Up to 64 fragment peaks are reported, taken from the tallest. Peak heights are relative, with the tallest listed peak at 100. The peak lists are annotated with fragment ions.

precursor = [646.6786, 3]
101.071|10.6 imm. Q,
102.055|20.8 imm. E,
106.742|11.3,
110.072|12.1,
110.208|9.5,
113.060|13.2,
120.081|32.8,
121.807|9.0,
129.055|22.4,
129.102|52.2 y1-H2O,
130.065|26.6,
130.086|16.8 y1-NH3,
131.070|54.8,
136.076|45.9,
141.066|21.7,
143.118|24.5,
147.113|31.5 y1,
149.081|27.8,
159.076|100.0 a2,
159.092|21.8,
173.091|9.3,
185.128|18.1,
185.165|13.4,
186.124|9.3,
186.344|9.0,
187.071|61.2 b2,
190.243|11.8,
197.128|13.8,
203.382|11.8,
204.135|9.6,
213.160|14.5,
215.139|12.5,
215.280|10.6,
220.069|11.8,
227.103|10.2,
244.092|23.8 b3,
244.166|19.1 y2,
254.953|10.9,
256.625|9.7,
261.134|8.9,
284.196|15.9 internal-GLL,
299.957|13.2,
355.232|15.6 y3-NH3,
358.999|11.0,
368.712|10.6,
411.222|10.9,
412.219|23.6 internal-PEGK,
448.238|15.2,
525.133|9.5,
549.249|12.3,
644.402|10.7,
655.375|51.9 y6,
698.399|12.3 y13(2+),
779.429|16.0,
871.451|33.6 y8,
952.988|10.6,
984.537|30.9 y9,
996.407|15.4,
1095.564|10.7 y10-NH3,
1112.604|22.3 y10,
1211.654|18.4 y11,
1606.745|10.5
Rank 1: DAGEGLLAVQITDPEGKPK, probability 99%
Modified residues: none; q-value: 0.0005; Species: Homo sapiens; Observed mass: 1937.014 Da

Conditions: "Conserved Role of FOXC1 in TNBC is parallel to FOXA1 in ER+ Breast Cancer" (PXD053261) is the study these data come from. Source species: Homo sapiens. Conditions of this sample: strain: BT-549; material: cells (chromatin lysate); health: triple-negative breast cancer; medium: RPMI 1640 with 10% FBS; treatment: anti-FOXC1 pull-down; extract: RIME immunoprecipitation, on-bead tryptic digest. Digestion was done with trypsin. Data were collected with HCD fragmentation on Q Exactive HF.